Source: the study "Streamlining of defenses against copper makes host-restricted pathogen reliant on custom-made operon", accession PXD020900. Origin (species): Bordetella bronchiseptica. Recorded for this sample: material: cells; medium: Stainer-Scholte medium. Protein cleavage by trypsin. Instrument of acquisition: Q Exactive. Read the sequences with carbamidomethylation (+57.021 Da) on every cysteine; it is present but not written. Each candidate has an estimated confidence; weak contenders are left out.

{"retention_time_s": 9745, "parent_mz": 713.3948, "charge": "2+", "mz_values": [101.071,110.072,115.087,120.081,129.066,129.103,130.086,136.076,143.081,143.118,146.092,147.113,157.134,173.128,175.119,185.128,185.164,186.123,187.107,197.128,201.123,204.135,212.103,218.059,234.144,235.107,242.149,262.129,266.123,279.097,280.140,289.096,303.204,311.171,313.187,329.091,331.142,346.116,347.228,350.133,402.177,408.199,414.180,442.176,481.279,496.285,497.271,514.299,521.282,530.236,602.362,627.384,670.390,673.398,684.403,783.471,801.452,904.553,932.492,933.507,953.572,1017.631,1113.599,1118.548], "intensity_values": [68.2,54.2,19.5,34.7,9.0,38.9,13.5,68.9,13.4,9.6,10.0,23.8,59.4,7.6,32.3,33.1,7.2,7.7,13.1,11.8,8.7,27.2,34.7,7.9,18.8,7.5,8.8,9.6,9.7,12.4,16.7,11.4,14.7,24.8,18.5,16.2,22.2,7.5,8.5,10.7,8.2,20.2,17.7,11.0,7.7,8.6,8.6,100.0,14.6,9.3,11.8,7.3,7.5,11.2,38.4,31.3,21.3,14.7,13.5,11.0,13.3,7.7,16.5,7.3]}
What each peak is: 147.113 (y1) | 204.135 (y2) | 303.204 (y3) | 514.299 (y5) | 627.384 (y6) | 684.403 (y7) | 783.471 (y8) | 953.572 (y10) | 1113.599 (y11) | 185.128 (b2) | 313.187 (b3) | 530.236 (b5) | 129.103 (y1-H2O) | 130.086 (y1-NH3) | 186.123 (y2-H2O) | 187.107 (y2-NH3) | 497.271 (y5-NH3) | 157.134 (a2) | 311.171 (int(PNV)) | 331.142 (int(CGI)) | 346.116 (int(QCG)) | 402.177 (int(LQC)) | 101.071 (Q immonium)
Sequence: ALQCGIVGLPNVGK
P(correct): 0.99
PTMs: only the fixed ones
Calculated monoisotopic mass: 1424.7810 Da
Mass error: -4.2 ppm
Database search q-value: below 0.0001
Stretches of unproven order: A1-L2, P10-N11